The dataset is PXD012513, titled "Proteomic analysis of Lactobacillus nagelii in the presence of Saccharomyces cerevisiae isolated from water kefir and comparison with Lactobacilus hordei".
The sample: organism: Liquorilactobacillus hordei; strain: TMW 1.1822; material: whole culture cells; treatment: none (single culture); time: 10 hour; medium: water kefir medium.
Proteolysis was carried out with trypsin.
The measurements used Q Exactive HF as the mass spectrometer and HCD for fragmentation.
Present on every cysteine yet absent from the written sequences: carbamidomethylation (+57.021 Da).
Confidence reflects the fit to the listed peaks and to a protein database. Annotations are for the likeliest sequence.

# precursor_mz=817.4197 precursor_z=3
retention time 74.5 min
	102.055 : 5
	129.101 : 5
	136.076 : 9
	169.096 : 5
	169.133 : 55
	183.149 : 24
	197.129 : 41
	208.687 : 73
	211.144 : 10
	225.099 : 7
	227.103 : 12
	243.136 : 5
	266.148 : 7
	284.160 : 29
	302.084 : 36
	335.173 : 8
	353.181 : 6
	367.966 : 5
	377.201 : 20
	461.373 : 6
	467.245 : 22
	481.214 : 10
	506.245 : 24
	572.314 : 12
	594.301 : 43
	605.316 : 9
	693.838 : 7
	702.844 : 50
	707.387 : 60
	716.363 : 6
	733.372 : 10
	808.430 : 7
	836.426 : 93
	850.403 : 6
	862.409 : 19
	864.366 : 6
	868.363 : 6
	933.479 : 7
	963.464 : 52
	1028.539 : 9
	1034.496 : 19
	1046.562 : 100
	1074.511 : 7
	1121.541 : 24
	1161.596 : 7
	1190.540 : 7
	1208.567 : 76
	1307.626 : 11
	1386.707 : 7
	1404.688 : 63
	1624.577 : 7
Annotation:
1046.56 → b9
836.43 → b7
1208.57 → y11
1404.69 → y13
707.39 → b6
169.13 → internal PV-CO
963.46 → y8
702.84 → y13^2
594.30 → b5
197.13 → internal PV
284.16 → internal PVS
1121.54 → y10
506.25 → y4
183.15 → internal PL-CO
467.25 → b8^2
377.20 → y3
1034.50 → y9
862.41 → y7
227.10 → internal EP
572.31 → b10^2
1307.63 → y12
211.14 → internal PL
733.37 → y6
481.21 → b4
605.32 → y5
1028.54 → b9-H2O
1190.54 → y11-H2O
693.84 → y13-H2O^2
266.15 → internal PVS-H2O
808.43 → a7
225.10 → b2
933.48 → b8
102.06 → immonium E
129.10 → y1-H2O
243.14 → internal IE
Peptide call: SHQQLIEPLPVSSATEQVETEK
P(correct): 99%
Modifications: none; Calculated monoisotopic mass: 2449.2336 Da; Error: +1.5 ppm; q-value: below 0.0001; Protein match: protein-N(pi)-phosphohistidine--sucrose phosphotransferase (BSQ49_00775, A0A3Q8CWW0); Residues: 468-489; Protein's organism: Liquorilactobacillus hordei; Order not shown by the fragments: S1-H2, T20-K22